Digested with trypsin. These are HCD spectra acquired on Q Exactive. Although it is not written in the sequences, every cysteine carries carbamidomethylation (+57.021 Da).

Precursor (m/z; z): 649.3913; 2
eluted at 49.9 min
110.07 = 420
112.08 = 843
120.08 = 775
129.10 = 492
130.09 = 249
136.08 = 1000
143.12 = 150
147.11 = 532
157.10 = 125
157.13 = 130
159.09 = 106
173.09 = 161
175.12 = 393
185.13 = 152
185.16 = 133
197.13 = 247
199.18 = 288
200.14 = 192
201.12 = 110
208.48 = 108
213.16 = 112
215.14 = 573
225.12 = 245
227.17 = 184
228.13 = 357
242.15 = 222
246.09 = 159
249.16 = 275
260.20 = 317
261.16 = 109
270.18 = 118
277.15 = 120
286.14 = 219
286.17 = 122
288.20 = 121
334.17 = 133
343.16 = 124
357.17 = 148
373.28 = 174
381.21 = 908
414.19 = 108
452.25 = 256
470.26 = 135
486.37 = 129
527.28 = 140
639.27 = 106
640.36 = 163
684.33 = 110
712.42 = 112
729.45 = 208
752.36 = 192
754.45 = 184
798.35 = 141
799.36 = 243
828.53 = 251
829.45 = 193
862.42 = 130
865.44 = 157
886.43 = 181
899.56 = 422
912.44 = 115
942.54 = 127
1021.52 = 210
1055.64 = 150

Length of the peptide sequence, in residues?
Peptide length = 11 residues.

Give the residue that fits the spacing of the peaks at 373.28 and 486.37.
With a residue mass of 113.08, leucine or isoleucine (L/I) matches the gap of 113.09.

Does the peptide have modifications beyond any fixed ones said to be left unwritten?
Reportable modification: yes; formylation on K3.

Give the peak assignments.
129.10 y1-H2O, 130.09 y1-NH3, 147.11 y1, 215.14 a2, 225.12 b2-H2O, 260.20 y2, 343.16 int(VQD), 373.28 y3, 381.21 b3-H2O, 452.25 b4-H2O, 470.26 b4, 486.37 y4, 712.42 y6-NH3, 729.45 y6, 828.53 y7, 899.56 y8, 1055.64 y9

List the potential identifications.
ELK[+27.9949]AVQDIILK
Reliability: 90%

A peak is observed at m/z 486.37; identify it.
The peak at m/z 486.37 comes from y4, that is, the last 4 residues (IILK), charge 1+.

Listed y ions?
y1, y2, y3, y4, y6, y7, y8 and y9.

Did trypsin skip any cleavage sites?
No, none.

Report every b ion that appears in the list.
b4.